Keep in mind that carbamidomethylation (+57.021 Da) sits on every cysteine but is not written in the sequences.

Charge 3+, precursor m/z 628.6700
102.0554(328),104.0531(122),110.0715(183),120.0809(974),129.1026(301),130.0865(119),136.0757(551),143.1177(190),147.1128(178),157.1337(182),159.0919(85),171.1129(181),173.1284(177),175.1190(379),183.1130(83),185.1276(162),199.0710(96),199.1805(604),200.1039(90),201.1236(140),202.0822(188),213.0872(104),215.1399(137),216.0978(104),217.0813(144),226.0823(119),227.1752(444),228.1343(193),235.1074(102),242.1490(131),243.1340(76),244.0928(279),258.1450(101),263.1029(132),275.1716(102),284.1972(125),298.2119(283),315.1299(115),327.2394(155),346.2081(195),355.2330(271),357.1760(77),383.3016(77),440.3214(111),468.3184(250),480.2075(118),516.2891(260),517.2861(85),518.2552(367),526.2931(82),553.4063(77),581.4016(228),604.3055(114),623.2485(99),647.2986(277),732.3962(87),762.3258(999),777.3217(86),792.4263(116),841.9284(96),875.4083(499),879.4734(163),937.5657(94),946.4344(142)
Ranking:
1) ILAIGLIN(+0.98)EALDEGDAQK, 0.80
2) ILAIGLINEALDEGDAQK selected as M+1, 0.20
A deamidated peptide is hard to tell from a heavier isotope of the unmodified one.
From protein: Ras GTPase-activating-like protein IQGAP1 (IQGAP1, P46940)
Species: Homo sapiens
Precursor neutral mass: 1882.988 Da
Matched peaks (best match): 147.1128 y1 | 275.1716 y2 | 346.2081 y3 | 518.2552 y5 | 647.2986 y6 | 762.3258 y7 | 875.4083 y8 | 227.1752 b2 | 298.2119 b3 | 468.3184 b5 | 581.4016 b6 | 129.1026 y1-H2O | 130.0865 y1-NH3 | 258.1450 y2-NH3 | 199.1805 a2 | 440.3214 a5 | 553.4063 a6 | 242.1490 int AIG | 244.0928 int GDA | 284.1972 int IGL | 315.1299 int DAQ | 355.2330 int LAIG | 102.0554 imm(E)

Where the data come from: Sample: Homo sapiens. Recorded for this sample: material: prostate tissue, formalin-fixed paraffin-embedded; method: Super-SILAC spike-in standard, SAX fractionation, Q Exactive; extract: whole cell protein extract, FASP digest. Digestion was done with trypsin. How were the ions fragmented? By HCD.